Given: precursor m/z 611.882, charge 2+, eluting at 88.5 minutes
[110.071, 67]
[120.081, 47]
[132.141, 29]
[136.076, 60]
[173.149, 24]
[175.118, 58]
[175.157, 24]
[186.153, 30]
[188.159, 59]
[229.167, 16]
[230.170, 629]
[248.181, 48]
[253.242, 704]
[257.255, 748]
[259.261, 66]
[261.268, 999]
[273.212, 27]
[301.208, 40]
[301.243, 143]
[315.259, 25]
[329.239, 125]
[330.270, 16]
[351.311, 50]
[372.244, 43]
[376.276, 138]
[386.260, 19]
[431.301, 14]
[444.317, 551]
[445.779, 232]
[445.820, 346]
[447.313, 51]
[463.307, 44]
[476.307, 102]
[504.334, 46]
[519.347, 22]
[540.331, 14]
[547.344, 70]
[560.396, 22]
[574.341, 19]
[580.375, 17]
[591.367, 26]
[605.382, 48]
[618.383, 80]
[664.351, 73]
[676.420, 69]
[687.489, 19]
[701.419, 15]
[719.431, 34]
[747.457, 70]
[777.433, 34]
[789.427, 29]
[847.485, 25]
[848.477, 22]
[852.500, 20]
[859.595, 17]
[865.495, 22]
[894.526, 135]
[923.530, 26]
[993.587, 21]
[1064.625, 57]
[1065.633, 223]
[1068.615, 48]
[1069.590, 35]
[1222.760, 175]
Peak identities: 376.28 y1 +K[+229.1629]; 504.33 y2 +Q; 605.38 y3 +T; 676.42 y4 +A; 747.46 y5 +A; 894.53 y6 +F; 329.24 b1 +[+229.1629]-V; 476.31 b2 +F; 547.34 b3 +A; 618.38 b4 +A; 719.43 b5 +T; 847.49 b6 +Q; 701.42 b5-H2O; 301.24 a1; 519.35 a3; 1222.76 p; 120.08 imm. F; 230.17 cleaved tag
Sequences that fit:
* [+229.1629]-VFAATQK[+229.1629] (prob. 0.99)
Mods: a TMT 6/10/11-plex tag on the N-terminus and a TMT 6/10/11-plex tag on K7 | Formula: C51[13C]8H97N11[15N]2O14 | Protein match: RRM domain-containing protein (MGAL_10B037516, A0A8B6ER87) | Protein positions: 447-453 | Order not shown by the fragments: none

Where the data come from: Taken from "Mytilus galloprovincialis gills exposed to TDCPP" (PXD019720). Sample: Mytilus galloprovincialis. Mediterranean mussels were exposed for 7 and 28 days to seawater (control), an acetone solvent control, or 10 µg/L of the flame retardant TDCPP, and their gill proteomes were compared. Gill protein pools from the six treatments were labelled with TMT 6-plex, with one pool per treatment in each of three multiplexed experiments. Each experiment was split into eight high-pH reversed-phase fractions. Recorded for this sample: run type: fraction series; material: gills; mixed conditions: control, solvent control (acetone) and TDCPP 10 µg/L at 7 and 28 days; extract: high pH reversed-phase peptide fraction; fraction: fraction 7. Protein digestion was performed with trypsin. Source instrument: LTQ Orbitrap Elite.